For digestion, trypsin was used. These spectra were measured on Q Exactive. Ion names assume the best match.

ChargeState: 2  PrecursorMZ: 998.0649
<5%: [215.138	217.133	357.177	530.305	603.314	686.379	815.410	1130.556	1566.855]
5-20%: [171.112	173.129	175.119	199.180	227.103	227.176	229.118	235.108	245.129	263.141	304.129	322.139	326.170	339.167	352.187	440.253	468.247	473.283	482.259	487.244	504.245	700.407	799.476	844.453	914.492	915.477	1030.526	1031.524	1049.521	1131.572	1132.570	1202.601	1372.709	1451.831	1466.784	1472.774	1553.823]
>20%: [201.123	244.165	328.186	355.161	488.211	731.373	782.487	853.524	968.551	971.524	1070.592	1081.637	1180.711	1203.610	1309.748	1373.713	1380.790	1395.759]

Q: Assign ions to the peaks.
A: 175.12 [y1], 199.18 [a2], 227.18 [b2], 328.19 [VID internal], 473.28 [y4], 686.38 [b7], 782.49 [y7], 815.41 [b8], 853.52 [y8], 914.49 [b9], 968.55 [y9], 1081.64 [y10], 1180.71 [y11], 1309.75 [y12], 1380.79 [y13], 1451.83 [y14], 1566.86 [y15]

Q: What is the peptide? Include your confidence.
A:
1) LLTTDAAEVIDAPVLGLQR 99%
Probably mixed in: TVSSFVGLATGELPFQDPK, charge 2, m/z 997.02; its peaks: 201.12 [b2], 244.17 [y2], 731.37 [y6], 844.45 [y7], 1030.53 [y9], 1131.57 [y10], 1202.60 [y11], 1372.71 [y13]